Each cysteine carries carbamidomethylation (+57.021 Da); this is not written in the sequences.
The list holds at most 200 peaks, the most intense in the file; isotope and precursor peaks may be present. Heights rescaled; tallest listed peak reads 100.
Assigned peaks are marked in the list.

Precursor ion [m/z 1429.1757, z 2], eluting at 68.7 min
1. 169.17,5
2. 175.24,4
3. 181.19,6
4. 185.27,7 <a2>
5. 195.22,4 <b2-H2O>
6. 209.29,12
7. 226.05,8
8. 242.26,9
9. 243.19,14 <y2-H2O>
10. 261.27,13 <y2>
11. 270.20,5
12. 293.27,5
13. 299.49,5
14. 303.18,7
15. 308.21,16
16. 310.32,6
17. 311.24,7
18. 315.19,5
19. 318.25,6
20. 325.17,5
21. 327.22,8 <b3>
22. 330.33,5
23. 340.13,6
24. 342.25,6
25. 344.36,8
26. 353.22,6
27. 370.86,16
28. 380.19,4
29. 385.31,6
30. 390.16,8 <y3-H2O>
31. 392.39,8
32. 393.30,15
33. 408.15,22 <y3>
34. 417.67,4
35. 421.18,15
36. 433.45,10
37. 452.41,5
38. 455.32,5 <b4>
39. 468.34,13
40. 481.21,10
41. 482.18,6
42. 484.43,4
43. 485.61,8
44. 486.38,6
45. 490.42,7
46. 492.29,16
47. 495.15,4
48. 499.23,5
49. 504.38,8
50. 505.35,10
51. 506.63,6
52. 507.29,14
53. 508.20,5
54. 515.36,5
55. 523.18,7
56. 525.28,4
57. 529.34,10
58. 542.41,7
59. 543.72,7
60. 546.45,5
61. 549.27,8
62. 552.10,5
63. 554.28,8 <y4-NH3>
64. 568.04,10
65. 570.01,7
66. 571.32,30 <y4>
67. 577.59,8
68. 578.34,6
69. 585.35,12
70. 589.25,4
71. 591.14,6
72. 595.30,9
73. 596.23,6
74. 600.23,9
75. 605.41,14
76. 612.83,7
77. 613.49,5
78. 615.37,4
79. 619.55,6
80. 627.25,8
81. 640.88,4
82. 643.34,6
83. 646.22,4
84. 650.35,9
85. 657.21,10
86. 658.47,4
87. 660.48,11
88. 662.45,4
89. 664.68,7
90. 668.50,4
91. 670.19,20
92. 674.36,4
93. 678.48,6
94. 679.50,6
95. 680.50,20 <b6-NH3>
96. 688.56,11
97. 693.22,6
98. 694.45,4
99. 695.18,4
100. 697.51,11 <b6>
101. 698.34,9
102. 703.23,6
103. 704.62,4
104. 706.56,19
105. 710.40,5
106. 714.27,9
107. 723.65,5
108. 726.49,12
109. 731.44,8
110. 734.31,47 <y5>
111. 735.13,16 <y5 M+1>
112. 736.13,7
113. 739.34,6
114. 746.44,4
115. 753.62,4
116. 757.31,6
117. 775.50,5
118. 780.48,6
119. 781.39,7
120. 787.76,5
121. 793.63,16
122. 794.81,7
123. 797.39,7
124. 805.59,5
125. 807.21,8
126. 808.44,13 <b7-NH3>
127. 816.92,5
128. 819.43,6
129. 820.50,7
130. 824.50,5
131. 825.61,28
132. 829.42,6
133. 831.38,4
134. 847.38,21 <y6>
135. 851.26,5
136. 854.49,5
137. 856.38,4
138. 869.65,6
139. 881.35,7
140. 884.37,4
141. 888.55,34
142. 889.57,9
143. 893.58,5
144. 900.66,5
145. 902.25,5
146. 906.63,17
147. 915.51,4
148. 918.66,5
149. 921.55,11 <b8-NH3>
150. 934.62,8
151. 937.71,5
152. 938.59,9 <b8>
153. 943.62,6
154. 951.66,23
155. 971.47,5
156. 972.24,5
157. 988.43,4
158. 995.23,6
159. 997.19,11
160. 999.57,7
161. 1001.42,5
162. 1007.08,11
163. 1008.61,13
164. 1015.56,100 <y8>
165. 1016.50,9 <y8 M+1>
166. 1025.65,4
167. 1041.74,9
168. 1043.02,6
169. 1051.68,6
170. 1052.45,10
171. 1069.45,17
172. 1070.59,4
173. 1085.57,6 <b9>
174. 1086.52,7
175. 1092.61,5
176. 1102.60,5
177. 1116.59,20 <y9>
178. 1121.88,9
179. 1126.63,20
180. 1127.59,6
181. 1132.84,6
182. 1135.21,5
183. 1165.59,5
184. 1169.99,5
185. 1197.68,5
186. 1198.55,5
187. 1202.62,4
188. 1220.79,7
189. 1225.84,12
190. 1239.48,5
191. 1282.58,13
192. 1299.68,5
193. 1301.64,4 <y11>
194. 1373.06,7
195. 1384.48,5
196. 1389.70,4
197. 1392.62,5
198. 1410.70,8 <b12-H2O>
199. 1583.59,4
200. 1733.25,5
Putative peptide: VINQNQQLM(+15.99)DDLGANATPAIYYM(+15.99)NK (very strong)
Modified residues: oxidation on M9 and oxidation on M23 | Molecular formula: C122H193N33O42S2 | Theoretical neutral mass: 2856.3422 Da | Error: -1.9 ppm | Intensity explained: 24% | Cleavages seen: 13 of 24

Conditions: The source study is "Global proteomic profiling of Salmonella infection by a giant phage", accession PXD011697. Taxon: Salmonella phage SPN3US. Sample details: material: cells; medium: M9CA medium with glucose. For digestion, trypsin was used. Acquired on Orbitrap Fusion Lumos. Expect fragment mass errors of up to 0.5 m/z.